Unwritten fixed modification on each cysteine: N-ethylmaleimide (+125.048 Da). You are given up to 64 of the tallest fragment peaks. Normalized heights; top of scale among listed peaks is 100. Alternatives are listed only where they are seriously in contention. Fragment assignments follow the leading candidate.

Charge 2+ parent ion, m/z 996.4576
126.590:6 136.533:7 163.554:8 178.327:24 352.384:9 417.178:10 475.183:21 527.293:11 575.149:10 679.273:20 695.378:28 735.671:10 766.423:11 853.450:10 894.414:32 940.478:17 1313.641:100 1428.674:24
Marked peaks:
  527.293 y5
  695.378 y7
  766.423 y8
  853.450 y9
  940.478 y10
  1313.641 y13
  1428.674 y14
  894.414 y17++
  417.178 b4
  679.273 b6
  475.183 int PDFD
Suggested sequence: FGPDFDPFESSAPAPSAPR (confidence 0.99)
Modified residues: none
Elemental formula: C91H126N22O29
Theoretical neutral mass: 1990.9061 Da
Error: -2.7 ppm
Share of listed intensity explained: 80%
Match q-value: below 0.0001
Measured neutral mass: 1990.901 Da
Order not shown by the fragments: F1-G2, P3-D4, P7-E9, P13-A14, P15-R19

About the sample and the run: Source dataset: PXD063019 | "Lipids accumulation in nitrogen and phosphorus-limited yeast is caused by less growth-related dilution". Species listed for the study: Yarrowia lipolytica and Rhodotorula toruloides. Recorded for this sample: strain: IFO0880; material: cells; method: label-free data-dependent acquisition, Orbitrap Fusion Lumos. Digested with trypsin. The data were collected using HCD fragmentation.